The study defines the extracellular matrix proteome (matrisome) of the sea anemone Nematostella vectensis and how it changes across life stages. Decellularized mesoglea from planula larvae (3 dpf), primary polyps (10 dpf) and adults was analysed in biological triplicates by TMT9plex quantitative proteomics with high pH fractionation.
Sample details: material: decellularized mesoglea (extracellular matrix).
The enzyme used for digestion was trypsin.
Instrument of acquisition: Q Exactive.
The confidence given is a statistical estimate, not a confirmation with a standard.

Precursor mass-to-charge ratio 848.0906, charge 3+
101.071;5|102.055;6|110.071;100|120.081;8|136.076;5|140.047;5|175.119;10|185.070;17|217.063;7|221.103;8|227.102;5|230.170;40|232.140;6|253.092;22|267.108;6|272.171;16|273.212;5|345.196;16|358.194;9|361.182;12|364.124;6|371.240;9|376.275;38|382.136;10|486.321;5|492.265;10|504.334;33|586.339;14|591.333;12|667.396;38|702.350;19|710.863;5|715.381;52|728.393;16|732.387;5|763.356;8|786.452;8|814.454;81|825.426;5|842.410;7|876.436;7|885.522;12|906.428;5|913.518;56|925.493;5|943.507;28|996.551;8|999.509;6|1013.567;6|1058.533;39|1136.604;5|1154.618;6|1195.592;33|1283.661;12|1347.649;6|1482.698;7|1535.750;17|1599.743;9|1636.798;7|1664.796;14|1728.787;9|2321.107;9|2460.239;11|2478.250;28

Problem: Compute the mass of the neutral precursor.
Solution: Applying (m/z − 1.00728) × 3 yields 2541.250 Da.

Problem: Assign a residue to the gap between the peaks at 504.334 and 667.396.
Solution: Spacing 163.062 -> tyrosine (Y), residue mass 163.063.

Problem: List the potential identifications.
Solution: {"(tmt)-DLQEVVM(ox)SAEHDEFYQK(tmt)": "99%"}

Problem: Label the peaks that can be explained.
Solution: {"110.07": "imm H", "814.45": "b5", "913.52": "b6", "715.38": "b4", "230.17": "cleaved tag", "1058.53": "y6", "376.28": "y1", "667.40": "y3", "1195.59": "y7", "504.33": "y2", "943.51": "y5", "253.09": "internal HD", "1535.75": "b12-CH4SO", "345.20": "b1", "586.34": "b3", "1664.80": "b13-CH4SO", "885.52": "a6", "1283.66": "b10-CH4SO", "382.14": "internal EHD", "1599.74": "b12", "1728.79": "b13", "996.55": "b7-CH4SO", "786.45": "a5", "120.08": "imm F", "1482.70": "y10", "842.41": "p-NH3^3", "364.12": "internal EHD-H2O", "102.06": "imm E", "1154.62": "b9-CH4SO", "267.11": "internal EH", "136.08": "imm Y", "486.32": "y2-H2O", "925.49": "y5-H2O", "101.07": "imm Q"}

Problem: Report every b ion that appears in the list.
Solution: b1, b3, b4, b5, b6, b12 and b13.

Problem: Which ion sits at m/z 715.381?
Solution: The peak at m/z 715.381 is the ion b4, which here means the first 4 residues (DLQE), charge 1+.

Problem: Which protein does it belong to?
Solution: Vacuolar protein sorting-associated protein 45 (NEMVEDRAFT_v1g229729, A7S9U5), residues 258 to 274.